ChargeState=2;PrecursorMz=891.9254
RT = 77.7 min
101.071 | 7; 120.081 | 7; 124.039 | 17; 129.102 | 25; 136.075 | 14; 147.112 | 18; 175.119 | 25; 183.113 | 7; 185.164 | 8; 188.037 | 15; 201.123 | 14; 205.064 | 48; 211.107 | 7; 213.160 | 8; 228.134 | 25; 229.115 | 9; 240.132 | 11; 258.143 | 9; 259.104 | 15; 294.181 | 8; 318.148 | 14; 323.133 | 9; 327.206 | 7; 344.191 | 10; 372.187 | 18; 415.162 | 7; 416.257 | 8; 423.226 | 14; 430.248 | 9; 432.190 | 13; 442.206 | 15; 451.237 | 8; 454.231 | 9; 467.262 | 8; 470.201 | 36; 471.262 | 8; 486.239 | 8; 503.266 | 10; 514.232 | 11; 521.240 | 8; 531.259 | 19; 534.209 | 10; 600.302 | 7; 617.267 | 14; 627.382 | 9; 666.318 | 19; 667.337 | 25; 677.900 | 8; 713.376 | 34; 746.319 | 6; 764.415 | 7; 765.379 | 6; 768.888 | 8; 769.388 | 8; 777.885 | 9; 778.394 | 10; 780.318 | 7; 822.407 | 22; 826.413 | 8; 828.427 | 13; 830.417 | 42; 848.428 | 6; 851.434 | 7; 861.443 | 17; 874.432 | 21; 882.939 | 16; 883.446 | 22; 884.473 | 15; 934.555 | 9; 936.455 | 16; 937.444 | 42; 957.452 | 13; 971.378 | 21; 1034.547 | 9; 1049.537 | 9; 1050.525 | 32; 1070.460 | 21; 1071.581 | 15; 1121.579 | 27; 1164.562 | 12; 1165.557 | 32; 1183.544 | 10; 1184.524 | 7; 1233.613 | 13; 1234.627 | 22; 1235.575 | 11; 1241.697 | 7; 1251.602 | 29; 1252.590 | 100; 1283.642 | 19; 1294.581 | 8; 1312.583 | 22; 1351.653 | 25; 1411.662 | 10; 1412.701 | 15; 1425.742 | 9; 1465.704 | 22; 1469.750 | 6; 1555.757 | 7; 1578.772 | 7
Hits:
- GM[+15.9949]LNVSDLN[+0.9840]GVNTFER	95%
Chemical formula: C74H119N21O28S; Calculated monoisotopic mass: 1781.8254 Da; Precursor error: +6.1 ppm; Observed mass: 1781.836 Da; Order not shown by the fragments: G1-M2, N12-T13, F14-E15
Ions assigned: 120.081 imm(F) | 175.119 y_1+ | 205.064 b_2+ | 318.148 b_3+ | 372.187 internal-GVNT | 415.162 b_4-NH3+ | 432.190 b_4+ | 451.237 y_3+ | 467.262 b_5-CH4SO+ | 503.266 a_5+ | 514.232 b_5-NH3+ | 531.259 b_5+ | 666.318 y_5+ | 765.379 y_6+ | 822.407 y_7+ | 937.444 y_8+ | 1050.525 y_9+ | 1165.557 y_10+ | 1235.575 y_11-NH3+ | 1252.590 y_11+ | 1351.653 y_12+ | 1465.704 y_13+ | 1578.772 y_14+

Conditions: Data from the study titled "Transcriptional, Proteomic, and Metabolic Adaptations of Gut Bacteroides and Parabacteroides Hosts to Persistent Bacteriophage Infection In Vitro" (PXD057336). For digestion, trypsin was used. The fragmentation method was HCD, and the measurements were made on Orbitrap Exploris 480.